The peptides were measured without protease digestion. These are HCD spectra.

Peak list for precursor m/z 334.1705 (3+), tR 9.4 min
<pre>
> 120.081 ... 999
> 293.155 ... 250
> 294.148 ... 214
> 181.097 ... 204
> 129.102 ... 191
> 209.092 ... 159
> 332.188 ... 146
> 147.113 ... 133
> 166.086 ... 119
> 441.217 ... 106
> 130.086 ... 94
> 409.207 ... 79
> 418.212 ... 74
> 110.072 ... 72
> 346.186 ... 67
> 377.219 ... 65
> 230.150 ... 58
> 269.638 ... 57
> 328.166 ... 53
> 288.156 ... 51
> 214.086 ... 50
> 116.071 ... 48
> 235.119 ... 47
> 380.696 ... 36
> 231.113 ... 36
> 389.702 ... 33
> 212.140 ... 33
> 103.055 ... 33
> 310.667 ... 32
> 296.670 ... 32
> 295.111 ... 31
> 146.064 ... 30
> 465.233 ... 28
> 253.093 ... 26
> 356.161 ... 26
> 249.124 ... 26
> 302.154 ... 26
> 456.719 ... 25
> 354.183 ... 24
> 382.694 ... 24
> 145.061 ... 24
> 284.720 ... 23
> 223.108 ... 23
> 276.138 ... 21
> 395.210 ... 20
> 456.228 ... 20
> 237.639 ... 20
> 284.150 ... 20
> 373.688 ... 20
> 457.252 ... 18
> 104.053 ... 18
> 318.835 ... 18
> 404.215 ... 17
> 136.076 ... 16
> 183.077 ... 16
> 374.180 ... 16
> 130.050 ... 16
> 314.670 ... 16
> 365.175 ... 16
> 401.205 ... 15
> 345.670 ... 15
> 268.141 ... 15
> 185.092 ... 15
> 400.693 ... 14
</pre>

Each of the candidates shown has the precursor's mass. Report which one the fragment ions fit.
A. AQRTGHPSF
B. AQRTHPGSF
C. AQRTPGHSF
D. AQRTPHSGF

AQRTPHSGF (D). Count of matched b and y ions: 5 for A, 6 for B, 5 for C and 8 for D.

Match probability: 99%
Annotation: {"166.09": "y1+", "223.11": "y2+", "401.21": "y7++", "465.23": "y8++", "457.25": "b4+", "346.19": "b6++", "389.70": "b7++", "418.21": "b8++", "456.23": "y8-H2O++", "456.72": "y8-NH3++", "183.08": "b2-NH3+", "380.70": "b7-H2O++", "409.21": "b8-H2O++", "328.17": "p-H2O+++", "110.07": "H immonium", "120.08": "F immonium"}